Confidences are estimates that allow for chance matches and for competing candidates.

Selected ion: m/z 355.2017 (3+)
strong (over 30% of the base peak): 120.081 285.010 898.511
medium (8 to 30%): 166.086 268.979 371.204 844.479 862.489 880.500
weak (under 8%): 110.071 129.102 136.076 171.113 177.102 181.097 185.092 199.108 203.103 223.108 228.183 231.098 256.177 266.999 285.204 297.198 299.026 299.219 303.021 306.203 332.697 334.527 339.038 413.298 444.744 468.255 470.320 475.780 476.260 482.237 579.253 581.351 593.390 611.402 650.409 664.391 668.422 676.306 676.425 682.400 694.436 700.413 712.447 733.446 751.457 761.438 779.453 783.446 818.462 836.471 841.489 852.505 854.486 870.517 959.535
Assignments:
mz,ion
120.081,imm(F)
166.086,y1
171.113,internal PT-CO
181.097,internal PT-H2O
185.092,internal TT-H2O
199.108,internal PT
203.103,internal TT
223.108,y2
231.098,internal TE
285.204,b2
297.198,b5-H2O^2
306.203,b5^2
413.298,b3
593.390,b5-H2O
611.402,b5
694.436,b6-H2O
712.447,b6
841.489,b7
870.517,a8
880.500,b8-H2O
898.511,b8
Best hit: RKKPTTEGF
Confidence in the match: 99%
PTMs: none
Monoisotopic mass: 1062.5822 Da
Mass error: +1.0 ppm
Share of listed intensity explained: 50%
Backbone bonds with an ion: 6 of 8
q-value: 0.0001
From protein: Protein ENL (MLLT1, Q03111)
Location: 20-28
Measured neutral mass: 1062.583 Da

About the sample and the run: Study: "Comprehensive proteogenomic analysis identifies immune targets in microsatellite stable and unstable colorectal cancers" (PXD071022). Sample: Homo sapiens. Experimental condition: material: primary tumor tissue (colon); clinical group: colorectal adenocarcinoma; extract: HLA class I peptides (W6/32 immunoprecipitation). Note that the peptides were measured with no protease digestion. Measurements were performed with Orbitrap Ascend as the instrument.